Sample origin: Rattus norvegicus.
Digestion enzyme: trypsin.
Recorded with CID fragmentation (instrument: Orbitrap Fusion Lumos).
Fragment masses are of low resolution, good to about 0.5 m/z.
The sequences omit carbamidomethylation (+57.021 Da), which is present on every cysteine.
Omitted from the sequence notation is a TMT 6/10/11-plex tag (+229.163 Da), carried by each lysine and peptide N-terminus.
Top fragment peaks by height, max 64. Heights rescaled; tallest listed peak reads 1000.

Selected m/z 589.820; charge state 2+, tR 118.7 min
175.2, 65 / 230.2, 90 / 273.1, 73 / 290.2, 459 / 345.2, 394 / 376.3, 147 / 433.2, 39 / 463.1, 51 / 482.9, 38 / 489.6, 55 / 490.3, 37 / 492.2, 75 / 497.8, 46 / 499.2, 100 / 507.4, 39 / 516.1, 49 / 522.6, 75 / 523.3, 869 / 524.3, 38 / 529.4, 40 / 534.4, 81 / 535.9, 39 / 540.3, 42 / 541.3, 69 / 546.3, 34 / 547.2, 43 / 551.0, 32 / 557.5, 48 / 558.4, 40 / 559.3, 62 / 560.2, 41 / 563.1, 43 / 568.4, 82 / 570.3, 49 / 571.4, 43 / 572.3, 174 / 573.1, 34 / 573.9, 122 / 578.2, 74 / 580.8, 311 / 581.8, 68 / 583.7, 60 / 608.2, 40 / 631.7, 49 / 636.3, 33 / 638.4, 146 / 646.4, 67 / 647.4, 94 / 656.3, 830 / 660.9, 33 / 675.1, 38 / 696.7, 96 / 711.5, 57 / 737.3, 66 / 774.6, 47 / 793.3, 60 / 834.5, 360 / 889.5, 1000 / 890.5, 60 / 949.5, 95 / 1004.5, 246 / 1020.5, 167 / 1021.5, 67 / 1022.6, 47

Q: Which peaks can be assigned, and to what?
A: 175.2 y1 +R | 290.2 y2 +D | 793.3 y6 | 499.2 b3 +GVL | 646.4 b4 +F | 774.6 b5 +Q | 889.5 b6 +D | 1004.5 b7 +D | 273.1 y2-NH3 | 516.1 y4-NH3 | 580.8 precursor-H2O^2 | 890.5 b6 13C

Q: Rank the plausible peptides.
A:
1. GVLFQDDR (almost certain)

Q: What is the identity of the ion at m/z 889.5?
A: Assignment for m/z 889.5: b6, i.e. the first 6 residues (GVLFQD), charge 1+.